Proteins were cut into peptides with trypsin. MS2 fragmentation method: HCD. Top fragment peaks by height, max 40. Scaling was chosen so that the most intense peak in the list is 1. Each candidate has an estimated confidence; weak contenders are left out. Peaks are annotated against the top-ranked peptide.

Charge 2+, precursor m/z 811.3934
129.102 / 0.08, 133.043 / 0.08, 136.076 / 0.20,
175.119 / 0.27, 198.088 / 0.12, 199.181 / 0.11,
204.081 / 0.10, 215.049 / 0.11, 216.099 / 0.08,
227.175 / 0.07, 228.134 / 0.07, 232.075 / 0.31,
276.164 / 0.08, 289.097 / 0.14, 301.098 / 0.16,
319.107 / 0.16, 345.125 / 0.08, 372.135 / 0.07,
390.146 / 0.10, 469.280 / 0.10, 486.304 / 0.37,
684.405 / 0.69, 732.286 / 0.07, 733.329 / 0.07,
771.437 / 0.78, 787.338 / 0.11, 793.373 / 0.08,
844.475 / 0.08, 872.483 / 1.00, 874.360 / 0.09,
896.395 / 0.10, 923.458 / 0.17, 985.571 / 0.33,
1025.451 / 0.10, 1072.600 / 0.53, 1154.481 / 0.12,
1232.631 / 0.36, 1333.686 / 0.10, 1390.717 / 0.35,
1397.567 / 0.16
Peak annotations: 133.043 [imm(C(cam))] | 175.119 [y1] | 204.081 [a2] | 232.075 [b2] | 276.164 [y2] | 289.097 [b3] | 301.098 [int(C[+57.0215]GT-H2O)] | 319.107 [int(C[+57.0215]GT)] | 372.135 [b4-H2O] | 390.146 [b4] | 469.280 [y4-NH3] | 486.304 [y4] | 684.405 [y6] | 732.286 [b7-H2O] | 771.437 [y7] | 872.483 [y8] | 985.571 [y9] | 1072.600 [y10] | 1232.631 [y11] | 1333.686 [y12]
Potential peptides:
* AC[+57.0215]GTC[+57.0215]SLTSPTPLTR - 0.99
Mods: carbamidomethylation on C2 and carbamidomethylation on C5
Monoisotopic mass: 1620.7600 Da
Precursor error: +7.6 ppm
Bonds covered: 11 of 14
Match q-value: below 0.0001